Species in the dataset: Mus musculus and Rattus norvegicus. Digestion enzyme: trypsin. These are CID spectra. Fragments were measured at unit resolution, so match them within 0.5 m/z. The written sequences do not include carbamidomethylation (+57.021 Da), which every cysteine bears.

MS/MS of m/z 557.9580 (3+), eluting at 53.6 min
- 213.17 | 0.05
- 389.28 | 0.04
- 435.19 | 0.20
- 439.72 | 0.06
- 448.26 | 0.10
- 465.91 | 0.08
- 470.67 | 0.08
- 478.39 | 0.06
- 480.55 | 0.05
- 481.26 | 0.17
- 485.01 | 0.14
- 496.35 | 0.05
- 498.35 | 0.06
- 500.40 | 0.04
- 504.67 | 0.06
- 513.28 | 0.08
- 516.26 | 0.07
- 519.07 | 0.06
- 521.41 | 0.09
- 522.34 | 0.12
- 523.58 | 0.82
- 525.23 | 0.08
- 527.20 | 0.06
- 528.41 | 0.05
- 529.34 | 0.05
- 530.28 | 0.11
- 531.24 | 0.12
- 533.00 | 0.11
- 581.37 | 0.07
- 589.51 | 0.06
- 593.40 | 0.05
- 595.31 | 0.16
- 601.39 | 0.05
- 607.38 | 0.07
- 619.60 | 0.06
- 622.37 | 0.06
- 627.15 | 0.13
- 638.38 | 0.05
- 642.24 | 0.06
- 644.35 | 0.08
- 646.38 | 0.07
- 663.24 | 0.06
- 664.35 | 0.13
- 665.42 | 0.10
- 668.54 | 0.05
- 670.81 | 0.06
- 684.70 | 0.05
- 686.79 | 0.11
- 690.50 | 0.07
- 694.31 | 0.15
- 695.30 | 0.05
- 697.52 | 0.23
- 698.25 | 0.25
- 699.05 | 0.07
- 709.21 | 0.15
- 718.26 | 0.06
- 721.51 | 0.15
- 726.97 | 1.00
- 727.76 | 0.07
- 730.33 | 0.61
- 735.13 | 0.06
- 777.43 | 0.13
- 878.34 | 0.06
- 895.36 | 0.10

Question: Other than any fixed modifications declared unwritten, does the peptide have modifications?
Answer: No modifications to list.

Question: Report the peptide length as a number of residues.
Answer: Residue count: 15.

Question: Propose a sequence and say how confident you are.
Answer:
1) VISPPLGLGENCPYR (firm)

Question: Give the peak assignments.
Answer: 213.17: b2, 389.28: b8^2+, 435.19: y3, 448.26: y7^2+, 504.67: y8^2+, 530.28: b11-18^2+, 533.00: y9^2+, 595.31: y4, 607.38: b6, 638.38: y11^2+, 646.38: b7-18, 664.35: b7, 686.79: y12^2+, 709.21: y5, 721.51: y13-18^2+, 730.33: y13^2+, 777.43: b8, 878.34: y7-17, 895.36: y7

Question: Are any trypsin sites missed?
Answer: Missed sites: 0.

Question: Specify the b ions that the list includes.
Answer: b2, b6, b7 and b8.

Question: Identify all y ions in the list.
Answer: y3, y4, y5, y7, y8, y9, y11, y12 and y13.

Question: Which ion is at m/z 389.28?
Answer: At m/z 389.28 the ion is b8^2+, which denotes the first 8 residues (VISPPLGL), charge 2+.